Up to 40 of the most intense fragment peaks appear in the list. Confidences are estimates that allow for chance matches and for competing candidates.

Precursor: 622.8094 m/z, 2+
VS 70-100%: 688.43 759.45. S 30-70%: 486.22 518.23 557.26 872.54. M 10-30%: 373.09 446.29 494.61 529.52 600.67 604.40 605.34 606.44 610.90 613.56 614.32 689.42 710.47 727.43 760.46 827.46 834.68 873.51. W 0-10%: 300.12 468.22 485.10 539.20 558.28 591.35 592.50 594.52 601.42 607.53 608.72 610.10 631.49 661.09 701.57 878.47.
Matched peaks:
| m/z | ion |
|---|---|
| 373.09 | b4 |
| 468.22 | b5-H2O |
| 486.22 | b5 |
| 518.23 | y4 |
| 539.20 | b6-H2O |
| 557.26 | b6 |
| 558.28 | b6 iso1 |
| 631.49 | y5 |
| 688.43 | y6 |
| 689.42 | y6 iso1 |
| 727.43 | b8 |
| 759.45 | y7 |
| 760.46 | y7 iso1 |
| 872.54 | y8 |
| 873.51 | y8 iso1 |
Call: DAGEIAGLDVER
Assignment confidence: firm
Chemical formula: C51H85N15O21
Calculated monoisotopic mass: 1243.6044 Da
Mass error: -0.2 ppm
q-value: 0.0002
Species: Haloferax volcanii
Stretches of unproven order: D1-E4, D9-R12

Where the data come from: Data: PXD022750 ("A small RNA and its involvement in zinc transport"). The specimen is from Haloferax volcanii. Conditions of this sample: strain: H66; genotype: wild type; material: cells; extract: cytosolic fraction; medium: Hv-Ca medium with uracil; time: exponential phase (OD650 0.6-0.74). Digestion: trypsin. Instrument: LTQ Orbitrap Velos (fragmentation by CID). Fragment masses are of low resolution, good to about 0.5 m/z.